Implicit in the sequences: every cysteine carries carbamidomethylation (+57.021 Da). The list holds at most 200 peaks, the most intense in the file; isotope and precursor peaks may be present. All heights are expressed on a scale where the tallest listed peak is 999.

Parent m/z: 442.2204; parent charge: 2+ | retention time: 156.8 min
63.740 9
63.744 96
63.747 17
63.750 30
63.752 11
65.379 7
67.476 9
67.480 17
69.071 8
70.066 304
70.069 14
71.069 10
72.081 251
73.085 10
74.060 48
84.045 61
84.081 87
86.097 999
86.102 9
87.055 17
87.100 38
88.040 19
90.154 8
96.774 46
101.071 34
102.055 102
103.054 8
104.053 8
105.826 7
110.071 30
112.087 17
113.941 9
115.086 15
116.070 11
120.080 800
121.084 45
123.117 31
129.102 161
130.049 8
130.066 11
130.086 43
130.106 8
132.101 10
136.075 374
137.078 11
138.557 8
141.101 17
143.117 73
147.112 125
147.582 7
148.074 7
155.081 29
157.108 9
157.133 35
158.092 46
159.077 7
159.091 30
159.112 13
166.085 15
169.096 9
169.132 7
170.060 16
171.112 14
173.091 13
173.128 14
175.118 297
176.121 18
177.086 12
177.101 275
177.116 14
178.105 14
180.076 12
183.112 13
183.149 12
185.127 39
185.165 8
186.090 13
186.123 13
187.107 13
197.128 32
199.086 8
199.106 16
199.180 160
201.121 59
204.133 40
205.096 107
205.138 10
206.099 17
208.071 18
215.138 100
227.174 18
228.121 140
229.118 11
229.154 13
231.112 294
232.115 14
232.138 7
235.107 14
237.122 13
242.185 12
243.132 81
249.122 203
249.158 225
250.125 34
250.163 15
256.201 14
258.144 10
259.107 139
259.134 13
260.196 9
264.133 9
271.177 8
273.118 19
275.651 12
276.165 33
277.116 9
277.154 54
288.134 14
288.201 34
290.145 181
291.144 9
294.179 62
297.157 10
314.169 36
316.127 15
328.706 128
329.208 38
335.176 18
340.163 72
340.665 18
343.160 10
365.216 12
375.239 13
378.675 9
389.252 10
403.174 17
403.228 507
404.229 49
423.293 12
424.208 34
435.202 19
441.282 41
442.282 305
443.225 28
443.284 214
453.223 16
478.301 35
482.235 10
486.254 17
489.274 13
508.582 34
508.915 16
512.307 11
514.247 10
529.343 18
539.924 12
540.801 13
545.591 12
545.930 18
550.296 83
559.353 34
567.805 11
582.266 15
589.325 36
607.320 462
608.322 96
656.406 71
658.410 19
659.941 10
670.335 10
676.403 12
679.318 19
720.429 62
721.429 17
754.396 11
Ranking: {"EFGFLN[Deamidated]R": "99%"}
Mods: deamidation on N6; Calculated mass: 882.4236 Da; Precursor error: +3.0 ppm; Share of listed intensity explained: 46%; Bonds covered: 5 of 6; Neutral mass: 882.426 Da; Order taken from the database: E1-F2
Assigned peaks: [(84.045, "immonium E-H2O"), (86.097, "immonium L/I"), (87.100, "immonium L/I iso1"), (102.055, "a1+"), (112.087, "immonium R-NH3"), (120.080, "immonium F"), (121.084, "immonium F iso1"), (157.108, "y1-H2O+"), (158.092, "y1-NH3+"), (175.118, "y1+"), (176.121, "y1+ iso1"), (177.101, "internal FG-CO"), (178.105, "internal FG-CO iso1"), (201.121, "internal LN[Deamidated]-CO"), (205.096, "internal FG"), (206.099, "internal FG iso1"), (229.118, "internal LN[Deamidated]"), (249.122, "a2+"), (250.125, "a2+ iso1"), (259.107, "b2-H2O+"), (273.118, "y2-NH3+"), (275.651, "y4++"), (277.116, "b2+"), (290.145, "y2+"), (316.127, "b3-H2O+"), (403.228, "y3+"), (404.229, "y3+ iso1"), (550.296, "y4+"), (607.320, "y5+"), (608.322, "y5+ iso1")]

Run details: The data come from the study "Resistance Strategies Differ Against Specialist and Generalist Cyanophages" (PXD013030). Sample details: organism: Synechococcus; treatment: cyanophage infection. Enzyme used for proteolysis: trypsin. Data were collected with HCD fragmentation on Q Exactive.